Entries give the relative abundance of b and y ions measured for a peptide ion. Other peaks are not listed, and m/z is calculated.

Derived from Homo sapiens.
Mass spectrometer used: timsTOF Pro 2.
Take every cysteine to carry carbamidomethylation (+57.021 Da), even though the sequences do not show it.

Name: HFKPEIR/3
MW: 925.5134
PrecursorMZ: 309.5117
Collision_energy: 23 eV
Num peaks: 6
285.135 47 b2+
288.203 11 y2+
376.708 61 b6++
413.230 36 b3+
417.246 100 y3+
514.298 65 y4+

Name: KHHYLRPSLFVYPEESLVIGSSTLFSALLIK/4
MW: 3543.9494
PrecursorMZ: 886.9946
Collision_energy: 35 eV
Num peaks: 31
260.197 29 y2+
373.281 26 y3+
418.238 28 b6++
486.365 34 y4+
557.402 62 y5+
618.864 37 y12++
640.357 22 b10++
644.434 35 y6+
675.406 59 y13++
689.891 89 b11++
724.940 50 y14++
771.422 28 b12++
791.503 50 y7+
884.470 50 b14++
889.519 52 y17++
904.587 11 y8+
948.991 11 b15++
992.507 23 b16++
1005.634 37 y9+
1049.049 100 b17++
1092.666 58 y10+
1098.584 52 b18++
1155.126 21 b19++
1179.698 36 y11+
1183.636 33 b20++
1227.152 40 b21++
1236.720 22 y12+
1270.668 30 b22++
1349.804 29 y13+
1448.872 22 y14+
1541.838 46 b12+

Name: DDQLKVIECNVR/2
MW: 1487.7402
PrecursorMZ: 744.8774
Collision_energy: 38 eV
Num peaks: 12
359.120 100 b3+
472.204 30 b4+
548.261 38 y4+
677.304 56 y5+
699.367 46 b6+
790.388 52 y6+
812.451 40 b7+
889.456 64 y7+
1017.551 37 y8+
1130.635 8 y9+
1258.694 31 y10+
1314.636 23 b11+

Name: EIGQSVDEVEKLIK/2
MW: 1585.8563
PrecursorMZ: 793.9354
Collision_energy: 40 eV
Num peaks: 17
243.134 41 b2+
428.214 11 b4+
501.376 57 y4+
515.246 31 b5+
630.419 100 y5+
729.341 45 b7+
729.487 24 y6+
858.529 37 y7+
973.556 23 y8+
1072.625 11 y9+
1086.495 63 b10+
1159.657 53 y10+
1214.590 32 b11+
1287.715 25 y11+
1327.674 69 b12+
1344.737 12 y12+
1440.758 23 b13+

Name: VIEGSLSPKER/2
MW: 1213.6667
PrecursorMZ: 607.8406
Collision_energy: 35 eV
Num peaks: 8
342.202 100 b3+
529.309 11 y4+
616.341 51 y5+
729.425 51 y6+
816.457 46 y7+
873.479 53 y8+
1002.521 51 y9+
1115.605 12 y10+

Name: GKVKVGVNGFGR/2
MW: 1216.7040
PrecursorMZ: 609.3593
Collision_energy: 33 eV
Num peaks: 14
285.192 59 b3+
379.209 28 y3+
413.287 28 b4+
436.230 44 y4+
512.355 13 b5+
550.273 66 y5+
649.342 28 y6+
668.445 61 b7+
706.363 100 y7+
805.432 44 y8+
839.510 39 b9+
933.526 57 y9+
1032.595 25 y10+
1043.600 62 b11+

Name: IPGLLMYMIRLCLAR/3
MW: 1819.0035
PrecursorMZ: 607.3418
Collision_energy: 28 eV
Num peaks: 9
394.732 51 y6++
516.794 45 y8++
788.438 90 b7+
788.456 100 y6+
805.441 53 y13++
901.540 26 y7+
919.478 19 b8+
1032.562 9 b9+
1032.580 9 y8+

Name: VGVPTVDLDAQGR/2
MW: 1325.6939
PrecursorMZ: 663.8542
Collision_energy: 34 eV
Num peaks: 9
431.236 38 y4+
454.266 17 b5+
546.263 100 y5+
659.347 58 y6+
668.361 74 b7+
774.374 32 y7+
873.442 15 y8+
974.490 18 y9+
1071.543 15 y10+